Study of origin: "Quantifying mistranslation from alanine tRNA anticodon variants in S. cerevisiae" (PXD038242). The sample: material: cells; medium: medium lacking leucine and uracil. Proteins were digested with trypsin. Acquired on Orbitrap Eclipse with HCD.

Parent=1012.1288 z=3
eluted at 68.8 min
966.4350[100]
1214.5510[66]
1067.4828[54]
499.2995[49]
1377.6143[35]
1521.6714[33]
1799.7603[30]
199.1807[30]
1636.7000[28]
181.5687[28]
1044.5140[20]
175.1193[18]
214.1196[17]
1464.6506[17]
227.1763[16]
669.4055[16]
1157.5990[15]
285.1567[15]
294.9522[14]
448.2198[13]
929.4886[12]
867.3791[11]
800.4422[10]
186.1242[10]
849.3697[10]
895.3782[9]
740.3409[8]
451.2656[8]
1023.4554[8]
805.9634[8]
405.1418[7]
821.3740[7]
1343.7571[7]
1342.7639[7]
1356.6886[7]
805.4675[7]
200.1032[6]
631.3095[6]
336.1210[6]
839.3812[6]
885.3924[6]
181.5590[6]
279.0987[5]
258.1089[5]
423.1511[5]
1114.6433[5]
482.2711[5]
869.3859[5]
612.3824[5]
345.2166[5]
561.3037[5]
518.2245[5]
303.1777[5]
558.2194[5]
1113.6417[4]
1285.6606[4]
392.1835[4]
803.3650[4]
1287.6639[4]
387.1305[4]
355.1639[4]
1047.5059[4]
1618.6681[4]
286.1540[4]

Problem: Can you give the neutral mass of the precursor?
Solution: Neutral mass: 3033.365 Da; formula: (m/z − 1.00728) × 3.

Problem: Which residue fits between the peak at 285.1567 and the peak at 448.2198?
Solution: The spacing comes out at 163.0631. That corresponds to tyrosine (Y), residue mass 163.0633.

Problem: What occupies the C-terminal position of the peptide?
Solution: It is arginine (R).

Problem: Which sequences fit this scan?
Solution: NVAYIDDEDEEQEGAAQLDEMGLPVQR, very strong, 99%

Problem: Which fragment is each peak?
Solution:
499.2995	y4
1044.5140	y9
175.1193	y1
214.1196	b2
669.4055	y6
1157.5990	y10
285.1567	b3
448.2198	b4
929.4886	y8
800.4422	y7
186.1242	a2
1356.6886	y12
200.1032	int(GAA)
258.1089	int(EGA)
482.2711	y4-NH3
612.3824	y5
561.3037	b5
303.1777	y2
1285.6606	y11
392.1835	int(YID)
286.1540	y2-NH3

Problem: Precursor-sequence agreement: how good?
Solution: Using the theoretical m/z of 1012.1243, one obtains an error of +4.5 ppm.

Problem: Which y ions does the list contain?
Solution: y1, y2, y4, y5, y6, y7, y8, y9, y10, y11 and y12.

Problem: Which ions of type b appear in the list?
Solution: b2, b3, b4 and b5.

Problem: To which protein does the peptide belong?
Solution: DNA replication licensing factor MCM2 (MCM2, P29469), residues 125 to 151.